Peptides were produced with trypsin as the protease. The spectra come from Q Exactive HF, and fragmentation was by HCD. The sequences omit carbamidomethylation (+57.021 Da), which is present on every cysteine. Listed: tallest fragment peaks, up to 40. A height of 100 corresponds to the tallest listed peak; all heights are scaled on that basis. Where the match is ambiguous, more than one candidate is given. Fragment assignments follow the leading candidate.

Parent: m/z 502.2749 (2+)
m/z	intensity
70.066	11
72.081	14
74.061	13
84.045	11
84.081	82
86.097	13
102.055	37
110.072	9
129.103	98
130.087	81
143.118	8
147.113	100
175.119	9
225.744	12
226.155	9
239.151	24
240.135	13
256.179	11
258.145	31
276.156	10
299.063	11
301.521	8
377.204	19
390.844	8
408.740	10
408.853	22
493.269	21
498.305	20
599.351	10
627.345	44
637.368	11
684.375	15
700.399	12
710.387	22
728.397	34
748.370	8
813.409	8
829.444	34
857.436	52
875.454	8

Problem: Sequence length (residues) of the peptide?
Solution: A total of 8 residues.

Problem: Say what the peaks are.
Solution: 147.113 -> y1, 129.103 -> y1-H2O, 84.081 -> immonium K-NH3, 130.087 -> y1-NH3, 857.436 -> b7, 627.345 -> b5, 102.055 -> immonium E, 829.444 -> a7, 728.397 -> b6, 258.145 -> y2-H2O, 239.151 -> b2-NH3, 710.387 -> b6-H2O, 493.269 -> precursor-H2O(2+), 498.305 -> b4, 377.204 -> y3, 72.081 -> immonium V, 74.061 -> immonium T, 86.097 -> immonium L/I, 700.399 -> a6, 84.045 -> immonium E-H2O, 256.179 -> b2, 276.156 -> y2, 599.351 -> a5, 748.370 -> y6

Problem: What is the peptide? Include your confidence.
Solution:
  VRIEETEK	99%

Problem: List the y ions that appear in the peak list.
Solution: y1, y2, y3 and y6.

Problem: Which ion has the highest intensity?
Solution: The ion at m/z 147.113 is y1, corresponding to the last residue (K), charge 1+.

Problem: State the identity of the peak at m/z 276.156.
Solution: The annotation at m/z 276.156 is y2, which stands for the last 2 residues (EK), charge 1+.